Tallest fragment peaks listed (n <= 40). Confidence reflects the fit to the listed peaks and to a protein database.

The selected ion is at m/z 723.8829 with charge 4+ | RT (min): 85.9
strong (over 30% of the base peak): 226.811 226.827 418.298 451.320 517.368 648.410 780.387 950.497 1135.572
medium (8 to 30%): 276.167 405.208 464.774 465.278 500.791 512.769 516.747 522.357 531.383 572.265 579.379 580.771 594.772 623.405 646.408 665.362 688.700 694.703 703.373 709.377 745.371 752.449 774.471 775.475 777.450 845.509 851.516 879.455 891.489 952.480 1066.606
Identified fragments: y2 +TR (276.167) | y3 +E (405.208) | y5 +FL (665.362) | y6 +D (780.387) | y7 +V (879.455) | y8 +A (950.497) | y10 +GQ (1135.572) | b1 +(+304.21)-L (418.298) | b2 +V (517.368) | b3 +M (648.410) | b4 +E (777.450) | b5 +N (891.489)
Best candidate: (+304.21)-LVMENDQVVLPSQGQAVDFLETR - 99%
Molecular formula: C120[13C]7H207N31[15N]2O41S
Precursor mass error: +0.1 ppm
Share of listed intensity explained: 38%
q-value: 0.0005
From protein: Dihydroorotase (pyrC, Q6MJT0)
Location: 428-450
Protein's organism: Bdellovibrio bacteriovorus

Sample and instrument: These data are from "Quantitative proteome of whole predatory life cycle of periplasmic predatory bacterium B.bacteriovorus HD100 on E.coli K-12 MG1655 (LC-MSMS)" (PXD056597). The analysed material came from Bdellovibrio bacteriovorus HD100. Sample conditions: strain: HD100 and K-12 MG1655; material: cell pellet; genotype: wild type; medium: Ca/HEPES buffer. The sample was digested using trypsin. Instrument used: Orbitrap Fusion Lumos.